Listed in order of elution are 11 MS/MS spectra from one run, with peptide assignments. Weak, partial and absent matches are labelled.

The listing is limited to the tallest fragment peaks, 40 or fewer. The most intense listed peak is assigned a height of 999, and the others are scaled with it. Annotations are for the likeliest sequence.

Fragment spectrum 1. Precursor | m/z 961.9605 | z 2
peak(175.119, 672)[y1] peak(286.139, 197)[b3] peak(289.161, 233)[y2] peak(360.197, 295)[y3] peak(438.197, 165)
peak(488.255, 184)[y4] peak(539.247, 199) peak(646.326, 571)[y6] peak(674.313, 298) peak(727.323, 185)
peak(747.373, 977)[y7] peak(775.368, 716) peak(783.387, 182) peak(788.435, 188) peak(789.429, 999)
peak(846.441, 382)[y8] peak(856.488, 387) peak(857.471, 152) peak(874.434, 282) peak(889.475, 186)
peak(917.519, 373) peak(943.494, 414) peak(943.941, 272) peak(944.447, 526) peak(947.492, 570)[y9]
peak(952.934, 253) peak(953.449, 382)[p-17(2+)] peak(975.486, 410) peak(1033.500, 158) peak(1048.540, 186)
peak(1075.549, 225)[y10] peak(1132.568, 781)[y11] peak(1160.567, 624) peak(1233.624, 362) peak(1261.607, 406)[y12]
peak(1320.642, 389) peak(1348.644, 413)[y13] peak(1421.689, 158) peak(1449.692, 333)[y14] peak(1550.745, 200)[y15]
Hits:
  VGESTTST(fo)GQTVTGTQANR (confidence 0.35)
  VGESTTS(fo)TGQTVTGTQANR (confidence 0.30)
  VGESTT(fo)STGQTVTGTQANR (confidence 0.10)
  VGEST(fo)TSTGQTVTGTQANR (confidence 0.05)

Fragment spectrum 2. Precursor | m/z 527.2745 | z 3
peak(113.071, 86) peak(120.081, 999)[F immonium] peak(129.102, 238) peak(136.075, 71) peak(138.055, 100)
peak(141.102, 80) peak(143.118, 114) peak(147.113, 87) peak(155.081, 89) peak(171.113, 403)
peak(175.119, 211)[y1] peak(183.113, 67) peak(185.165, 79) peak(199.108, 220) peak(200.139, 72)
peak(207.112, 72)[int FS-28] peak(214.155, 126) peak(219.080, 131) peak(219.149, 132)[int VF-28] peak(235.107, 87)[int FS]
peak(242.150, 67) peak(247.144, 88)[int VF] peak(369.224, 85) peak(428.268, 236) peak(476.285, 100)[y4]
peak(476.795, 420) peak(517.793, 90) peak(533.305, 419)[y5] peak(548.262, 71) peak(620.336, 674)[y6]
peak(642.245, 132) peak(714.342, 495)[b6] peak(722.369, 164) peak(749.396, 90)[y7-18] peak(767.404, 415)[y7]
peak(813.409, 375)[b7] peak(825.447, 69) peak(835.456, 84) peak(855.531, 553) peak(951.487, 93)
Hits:
  KVNEGE(cam)VFSGSITR (confidence 0.15)
  KVNE(cam)GEVFSGSITR (confidence 0.15)

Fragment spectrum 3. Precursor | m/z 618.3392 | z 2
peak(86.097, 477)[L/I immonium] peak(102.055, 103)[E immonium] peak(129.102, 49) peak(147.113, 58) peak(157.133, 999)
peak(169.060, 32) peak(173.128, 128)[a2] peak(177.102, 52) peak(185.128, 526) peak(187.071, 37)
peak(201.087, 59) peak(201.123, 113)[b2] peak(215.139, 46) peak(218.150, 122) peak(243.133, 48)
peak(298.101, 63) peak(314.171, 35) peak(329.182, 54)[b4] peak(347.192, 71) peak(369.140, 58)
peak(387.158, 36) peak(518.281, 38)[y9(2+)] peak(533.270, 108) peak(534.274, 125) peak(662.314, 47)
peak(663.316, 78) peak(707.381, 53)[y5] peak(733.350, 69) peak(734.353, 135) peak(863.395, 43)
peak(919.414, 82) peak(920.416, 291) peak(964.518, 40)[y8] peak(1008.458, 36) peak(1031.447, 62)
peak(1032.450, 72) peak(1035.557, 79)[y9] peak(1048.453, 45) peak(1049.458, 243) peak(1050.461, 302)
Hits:
  TVAGSIAEFK(cam)R (confidence 0.25)
  TVAGSIAE(cam)FKR (confidence 0.10)

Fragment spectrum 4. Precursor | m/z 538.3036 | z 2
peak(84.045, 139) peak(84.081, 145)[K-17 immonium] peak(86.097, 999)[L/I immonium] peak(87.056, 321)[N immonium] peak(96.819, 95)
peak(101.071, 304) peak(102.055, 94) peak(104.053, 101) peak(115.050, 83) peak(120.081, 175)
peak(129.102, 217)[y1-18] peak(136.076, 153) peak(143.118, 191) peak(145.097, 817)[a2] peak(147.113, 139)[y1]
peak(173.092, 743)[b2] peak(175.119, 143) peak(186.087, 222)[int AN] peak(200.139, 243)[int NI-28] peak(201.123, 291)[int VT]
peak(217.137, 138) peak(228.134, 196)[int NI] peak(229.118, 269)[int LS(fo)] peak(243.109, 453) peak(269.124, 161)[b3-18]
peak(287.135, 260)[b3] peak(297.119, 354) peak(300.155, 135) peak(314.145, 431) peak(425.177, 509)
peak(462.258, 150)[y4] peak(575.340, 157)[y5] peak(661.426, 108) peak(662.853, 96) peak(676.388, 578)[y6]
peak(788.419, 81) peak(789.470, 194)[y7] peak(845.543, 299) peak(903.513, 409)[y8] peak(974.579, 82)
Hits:
  TANITLS(fo)VTK (confidence 0.55)
  TANITLSVT(fo)K (confidence 0.35)

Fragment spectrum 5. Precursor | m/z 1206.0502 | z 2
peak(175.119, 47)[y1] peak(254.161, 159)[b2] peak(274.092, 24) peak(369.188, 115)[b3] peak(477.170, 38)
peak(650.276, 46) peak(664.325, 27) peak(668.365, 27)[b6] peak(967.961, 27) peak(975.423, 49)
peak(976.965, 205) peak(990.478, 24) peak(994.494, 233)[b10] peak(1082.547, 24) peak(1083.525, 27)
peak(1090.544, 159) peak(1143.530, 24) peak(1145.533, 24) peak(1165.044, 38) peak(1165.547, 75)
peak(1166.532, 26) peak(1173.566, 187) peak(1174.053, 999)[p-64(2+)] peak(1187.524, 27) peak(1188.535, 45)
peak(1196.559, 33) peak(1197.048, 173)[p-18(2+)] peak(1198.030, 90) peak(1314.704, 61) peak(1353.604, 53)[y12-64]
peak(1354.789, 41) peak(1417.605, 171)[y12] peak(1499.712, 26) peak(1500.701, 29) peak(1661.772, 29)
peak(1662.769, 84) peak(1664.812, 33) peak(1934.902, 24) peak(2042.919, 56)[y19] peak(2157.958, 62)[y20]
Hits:
  RPDVISPGGN(deam)AYGEEM(ox)TATC(cam)LR (confidence 0.60)

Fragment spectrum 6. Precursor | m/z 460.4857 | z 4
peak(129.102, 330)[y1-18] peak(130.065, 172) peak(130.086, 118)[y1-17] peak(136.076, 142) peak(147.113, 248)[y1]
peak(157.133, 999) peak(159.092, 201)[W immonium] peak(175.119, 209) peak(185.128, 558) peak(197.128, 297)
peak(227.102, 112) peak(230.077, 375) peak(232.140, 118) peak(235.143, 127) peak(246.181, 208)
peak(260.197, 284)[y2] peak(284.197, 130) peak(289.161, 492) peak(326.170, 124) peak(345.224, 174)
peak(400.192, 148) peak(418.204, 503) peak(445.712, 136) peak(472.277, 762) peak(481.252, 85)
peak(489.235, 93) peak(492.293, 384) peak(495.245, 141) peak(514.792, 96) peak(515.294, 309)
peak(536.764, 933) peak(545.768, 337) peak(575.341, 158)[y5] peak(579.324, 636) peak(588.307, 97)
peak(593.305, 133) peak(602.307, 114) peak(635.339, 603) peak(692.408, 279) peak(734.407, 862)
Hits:
  QVHDRPDQTWSLDLK via the M+1 peak (confidence 0.60)

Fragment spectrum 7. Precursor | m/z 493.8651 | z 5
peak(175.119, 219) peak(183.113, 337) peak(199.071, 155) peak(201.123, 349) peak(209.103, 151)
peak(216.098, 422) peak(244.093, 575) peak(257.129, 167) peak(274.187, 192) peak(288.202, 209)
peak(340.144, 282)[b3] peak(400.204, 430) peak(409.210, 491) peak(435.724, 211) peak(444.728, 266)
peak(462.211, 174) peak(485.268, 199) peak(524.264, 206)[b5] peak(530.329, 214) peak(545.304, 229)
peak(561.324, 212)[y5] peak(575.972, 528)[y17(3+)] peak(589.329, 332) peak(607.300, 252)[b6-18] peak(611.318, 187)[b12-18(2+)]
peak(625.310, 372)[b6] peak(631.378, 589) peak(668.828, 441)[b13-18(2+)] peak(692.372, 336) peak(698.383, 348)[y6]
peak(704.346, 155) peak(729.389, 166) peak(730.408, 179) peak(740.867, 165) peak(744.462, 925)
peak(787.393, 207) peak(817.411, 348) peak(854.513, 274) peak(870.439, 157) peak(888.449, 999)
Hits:
  MAHLATIGAHHVN(deam)GVAALHSDLVK via the M+2 peak (confidence 0.85)
Mods: deamidation on N13 | Chemical formula: C108H175N33O31S | Order taken from the database: M1-H3, L4-A5, G8-L18, S20-K24

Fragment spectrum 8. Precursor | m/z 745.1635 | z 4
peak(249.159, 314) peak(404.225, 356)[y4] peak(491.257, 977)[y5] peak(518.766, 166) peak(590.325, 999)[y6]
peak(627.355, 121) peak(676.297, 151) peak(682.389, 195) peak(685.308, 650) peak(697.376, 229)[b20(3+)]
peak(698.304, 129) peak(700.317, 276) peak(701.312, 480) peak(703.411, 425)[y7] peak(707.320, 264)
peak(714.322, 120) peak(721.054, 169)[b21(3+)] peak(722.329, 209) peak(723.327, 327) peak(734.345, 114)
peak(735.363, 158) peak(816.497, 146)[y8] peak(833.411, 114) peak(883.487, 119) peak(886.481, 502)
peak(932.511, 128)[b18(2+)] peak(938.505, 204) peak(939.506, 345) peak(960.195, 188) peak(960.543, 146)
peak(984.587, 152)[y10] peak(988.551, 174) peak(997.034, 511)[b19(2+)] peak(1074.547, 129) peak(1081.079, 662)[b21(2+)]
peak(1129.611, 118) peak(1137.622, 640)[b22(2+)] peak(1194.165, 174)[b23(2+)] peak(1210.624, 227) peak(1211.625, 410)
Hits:
  VGDGLVAAHIIARPHQEVEPALIVSGATR via the M+1 peak (confidence 0.90)
Mods: none | Chemical formula: C131H218N40O39 | Order taken from the database: V1-V18, G26-R29

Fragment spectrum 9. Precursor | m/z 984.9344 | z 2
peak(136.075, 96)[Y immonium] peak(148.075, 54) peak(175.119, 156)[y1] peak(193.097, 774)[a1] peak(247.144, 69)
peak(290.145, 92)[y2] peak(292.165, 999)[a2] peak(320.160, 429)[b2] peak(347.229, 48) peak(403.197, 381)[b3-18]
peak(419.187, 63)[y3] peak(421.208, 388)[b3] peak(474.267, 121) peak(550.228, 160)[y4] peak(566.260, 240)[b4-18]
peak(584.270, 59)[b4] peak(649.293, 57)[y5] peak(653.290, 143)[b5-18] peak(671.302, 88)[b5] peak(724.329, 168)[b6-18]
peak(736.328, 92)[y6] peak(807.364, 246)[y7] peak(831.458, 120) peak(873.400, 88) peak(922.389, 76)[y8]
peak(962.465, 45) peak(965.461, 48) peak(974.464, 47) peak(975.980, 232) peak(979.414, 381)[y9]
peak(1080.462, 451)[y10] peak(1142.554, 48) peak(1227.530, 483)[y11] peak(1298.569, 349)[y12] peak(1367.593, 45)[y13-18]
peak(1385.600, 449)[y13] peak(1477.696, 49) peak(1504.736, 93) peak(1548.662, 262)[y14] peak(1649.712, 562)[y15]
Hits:
  (cam)-YVTYSAFTGDASVMEDR (confidence 0.70)

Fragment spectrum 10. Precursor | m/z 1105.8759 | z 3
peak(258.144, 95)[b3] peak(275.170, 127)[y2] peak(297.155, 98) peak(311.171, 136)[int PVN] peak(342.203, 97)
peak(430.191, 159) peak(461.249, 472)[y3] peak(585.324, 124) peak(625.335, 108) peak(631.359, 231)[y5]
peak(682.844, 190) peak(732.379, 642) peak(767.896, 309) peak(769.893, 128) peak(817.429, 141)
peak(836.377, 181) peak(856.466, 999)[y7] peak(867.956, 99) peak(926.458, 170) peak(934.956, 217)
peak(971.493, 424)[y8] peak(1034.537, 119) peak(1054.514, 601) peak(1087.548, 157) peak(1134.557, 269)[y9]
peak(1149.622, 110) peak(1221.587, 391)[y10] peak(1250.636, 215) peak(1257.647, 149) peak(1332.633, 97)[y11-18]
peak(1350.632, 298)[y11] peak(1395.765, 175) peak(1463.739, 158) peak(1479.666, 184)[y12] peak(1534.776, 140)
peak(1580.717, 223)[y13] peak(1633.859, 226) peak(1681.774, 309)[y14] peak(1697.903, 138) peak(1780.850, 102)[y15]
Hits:
  ASVDPAK(cm)AEQPVNVAVTTEESYDPQGLWQK (confidence 0.30)

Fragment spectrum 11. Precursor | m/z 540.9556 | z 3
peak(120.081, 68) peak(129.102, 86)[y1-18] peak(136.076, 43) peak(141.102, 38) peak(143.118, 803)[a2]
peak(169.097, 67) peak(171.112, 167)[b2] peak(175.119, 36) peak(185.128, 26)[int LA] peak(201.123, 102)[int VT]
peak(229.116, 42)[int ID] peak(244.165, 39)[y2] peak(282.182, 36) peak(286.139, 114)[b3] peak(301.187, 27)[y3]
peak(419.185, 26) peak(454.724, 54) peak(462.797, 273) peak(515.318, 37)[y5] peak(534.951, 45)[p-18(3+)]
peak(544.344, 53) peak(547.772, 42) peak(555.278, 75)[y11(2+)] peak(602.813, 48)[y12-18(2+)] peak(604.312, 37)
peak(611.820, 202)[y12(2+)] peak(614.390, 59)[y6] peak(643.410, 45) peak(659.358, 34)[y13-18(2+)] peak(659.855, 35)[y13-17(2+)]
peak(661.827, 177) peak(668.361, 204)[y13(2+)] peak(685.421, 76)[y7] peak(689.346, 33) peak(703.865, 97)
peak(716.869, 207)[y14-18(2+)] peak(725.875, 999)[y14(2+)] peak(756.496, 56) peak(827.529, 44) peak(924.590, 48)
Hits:
  GIDILAESVAVTLGPK with a calcium ion in place of two protons (+37.947 Da) (unlocalised) (confidence 0.90)

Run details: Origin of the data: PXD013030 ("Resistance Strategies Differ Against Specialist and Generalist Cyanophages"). Conditions of this sample: organism: Synechococcus; treatment: uninfected. The digestion used trypsin. Instrument: Q Exactive; fragmentation: HCD.